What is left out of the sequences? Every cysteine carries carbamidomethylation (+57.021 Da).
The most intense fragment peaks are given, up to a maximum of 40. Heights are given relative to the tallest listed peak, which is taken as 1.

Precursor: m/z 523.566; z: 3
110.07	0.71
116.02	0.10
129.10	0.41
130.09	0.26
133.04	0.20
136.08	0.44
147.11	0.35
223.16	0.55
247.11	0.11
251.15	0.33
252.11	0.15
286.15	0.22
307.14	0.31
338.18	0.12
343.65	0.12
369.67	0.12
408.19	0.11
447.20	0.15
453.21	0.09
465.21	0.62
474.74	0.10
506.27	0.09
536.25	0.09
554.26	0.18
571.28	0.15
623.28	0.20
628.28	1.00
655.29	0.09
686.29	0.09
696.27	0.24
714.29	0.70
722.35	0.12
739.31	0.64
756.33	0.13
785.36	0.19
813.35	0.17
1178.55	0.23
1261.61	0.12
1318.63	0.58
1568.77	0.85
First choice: SIHDTCVQYGTCK (high)
Elemental formula: C64H101N19O23S2
Theoretical neutral mass: 1567.6759 Da
Bond coverage: 10 of 12
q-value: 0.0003
Precursor neutral mass: 1567.676 Da
Peaks accounted for: 147.11 (y1), 307.14 (y2), 408.19 (y3), 465.21 (y4), 628.28 (y5), 756.33 (y6), 338.18 (b3), 453.21 (b4), 554.26 (b5), 714.29 (b6), 813.35 (b7), 129.10 (y1-H2O), 130.09 (y1-NH3), 447.20 (y4-H2O), 739.31 (y6-NH3), 369.67 (y6-H2O 2+), 536.25 (b5-H2O), 696.27 (b6-H2O), 686.29 (a6), 785.36 (a7), 223.16 (internal IH-CO), 251.15 (internal IH), 110.07 (immonium H), 133.04 (immonium C(cam)), 136.08 (immonium Y)

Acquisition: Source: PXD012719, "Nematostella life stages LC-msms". Biological source: Nematostella vectensis. The proteins had been digested by trypsin. The data come from Q Exactive. These are deconvoluted peaks, so an ion of higher charge, the precursor included, can appear at its 1+ m/z.